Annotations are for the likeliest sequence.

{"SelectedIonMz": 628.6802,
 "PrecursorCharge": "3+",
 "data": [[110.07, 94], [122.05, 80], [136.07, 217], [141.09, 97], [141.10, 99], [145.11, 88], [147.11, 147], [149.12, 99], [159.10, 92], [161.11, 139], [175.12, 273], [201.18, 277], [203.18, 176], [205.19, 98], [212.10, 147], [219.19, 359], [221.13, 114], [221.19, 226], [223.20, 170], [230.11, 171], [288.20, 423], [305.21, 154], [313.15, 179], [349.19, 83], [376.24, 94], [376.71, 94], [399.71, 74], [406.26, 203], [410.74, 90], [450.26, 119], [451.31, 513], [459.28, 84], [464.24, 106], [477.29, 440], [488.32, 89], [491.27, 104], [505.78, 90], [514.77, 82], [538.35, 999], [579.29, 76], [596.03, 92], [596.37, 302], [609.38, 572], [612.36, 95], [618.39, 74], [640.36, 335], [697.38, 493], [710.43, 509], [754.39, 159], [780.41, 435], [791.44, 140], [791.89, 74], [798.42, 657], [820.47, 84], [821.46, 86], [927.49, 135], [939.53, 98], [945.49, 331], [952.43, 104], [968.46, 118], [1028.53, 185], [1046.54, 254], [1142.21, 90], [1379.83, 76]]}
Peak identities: 136.07: imm Y, 212.10: int. TQ-H2O, 230.11: int. TQ, 305.21: intact tag, 406.26: b1+, 410.74: y5-H2O++, 451.31: y1+, 459.28: b2-H2O+, 477.29: b2+, 538.35: y2+, 609.38: y3+, 612.36: a3+, 640.36: b3+, 697.38: b4+, 710.43: y4+, 780.41: b5-H2O+, 798.42: b5+, 820.47: y5-H2O+, 821.46: y5-NH3+, 939.53: y6+, 945.49: b6+, 1028.53: b7-H2O+, 1046.54: b7+
Rank 1: [+304.2054]-TAYGTFTQTASK[+304.2054]
Estimated probability: 99%
Molecular formula: C70[13C]14H134N20[15N]2O26
Error: -3.3 ppm
Matched intensity: 56%
Bond coverage: 11 of 11
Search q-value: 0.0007
Protein: Uncharacterized protein (PHATRDRAFT_47843, B7G539)
Protein's organism: Phaeodactylum tricornutum
Measured neutral mass: 1883.019 Da

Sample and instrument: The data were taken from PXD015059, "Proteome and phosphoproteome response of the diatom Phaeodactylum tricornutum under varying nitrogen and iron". This sample is of Phaeodactylum tricornutum origin. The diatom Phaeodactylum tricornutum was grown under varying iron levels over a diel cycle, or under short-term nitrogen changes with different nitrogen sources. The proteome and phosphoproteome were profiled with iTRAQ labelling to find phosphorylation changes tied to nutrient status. Sample conditions: material: cells. Enzyme used for proteolysis: trypsin. Instrument of acquisition: LTQ Orbitrap Velos.